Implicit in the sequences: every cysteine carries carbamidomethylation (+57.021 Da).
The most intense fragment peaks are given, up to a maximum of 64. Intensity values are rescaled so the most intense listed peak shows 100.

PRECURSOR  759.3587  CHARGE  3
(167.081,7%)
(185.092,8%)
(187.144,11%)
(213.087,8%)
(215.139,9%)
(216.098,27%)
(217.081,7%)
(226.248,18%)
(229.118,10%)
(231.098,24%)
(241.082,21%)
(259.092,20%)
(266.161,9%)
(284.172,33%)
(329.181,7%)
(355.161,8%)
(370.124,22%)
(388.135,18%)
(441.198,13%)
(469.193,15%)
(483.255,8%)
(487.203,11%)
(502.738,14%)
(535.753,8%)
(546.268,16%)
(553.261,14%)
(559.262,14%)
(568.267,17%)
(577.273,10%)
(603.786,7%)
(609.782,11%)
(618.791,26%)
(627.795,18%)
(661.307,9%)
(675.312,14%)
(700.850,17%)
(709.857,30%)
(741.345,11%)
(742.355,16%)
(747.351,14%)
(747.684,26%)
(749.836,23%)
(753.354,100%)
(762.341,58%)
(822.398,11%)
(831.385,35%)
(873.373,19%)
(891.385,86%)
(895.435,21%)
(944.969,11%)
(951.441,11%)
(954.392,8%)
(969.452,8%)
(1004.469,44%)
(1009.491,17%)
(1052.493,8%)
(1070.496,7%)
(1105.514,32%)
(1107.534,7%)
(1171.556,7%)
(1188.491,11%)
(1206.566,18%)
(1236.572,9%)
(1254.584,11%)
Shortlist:
1. EEEVKPQETTTLESEFDHK | confident, 99%
Modifications: none; Calculated monoisotopic mass: 2275.0492 Da; Precursor error: +2.2 ppm; Explained intensity: 71%; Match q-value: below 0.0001; Precursor neutral mass: 2275.054 Da; Stretches of unproven order: P6-E8, F16-D17, H18-K19
Ion assignments:
y2 +HK 284.172
y4 +FD 546.268
y5 +E 675.312
y6 +S 762.341
y7 +E 891.385
y8 +L 1004.469
y8++ 502.738
y9 +T 1105.514
y9++ 553.261
y10 +T 1206.566
y10++ 603.786
y14++ 831.385
y15++ +K 895.435
y16++ +V 944.969
y17++ +E 1009.491
b2 +EE 259.092
b3 +E 388.135
b4 +V 487.203
b8 969.452
b9 +T 1070.496
b9++ 535.753
b10 +T 1171.556
y2-H2O 266.161
y7-H2O 873.373
b2-H2O 241.082
b3-H2O 370.124
b4-H2O 469.193
b7-H2O 822.398
b8-H2O 951.441
b9-H2O 1052.493
b10-H2O++ 577.273
b11-H2O 1254.584
b11-H2O++ 627.795
a2 231.098
precursor-H2O+++ 753.354
int. TL-CO 187.144
int. TL 215.139
int. ES 217.081
int. EV 229.118
int. PQE 355.161
int. KPQE 483.255

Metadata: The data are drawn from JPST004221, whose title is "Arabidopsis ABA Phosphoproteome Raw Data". The sample analysed here came from Arabidopsis thaliana. Recorded for this sample: strain: Col-0; genotype: wild type; material: root; treatment: abscisic acid (ABA); dose: 50 µM; time: 0 min; extract: phosphopeptide enrichment (HAMMOC). Protein cleavage by trypsin. The fragmentation method was HCD, and the measurements were made on Q Exactive.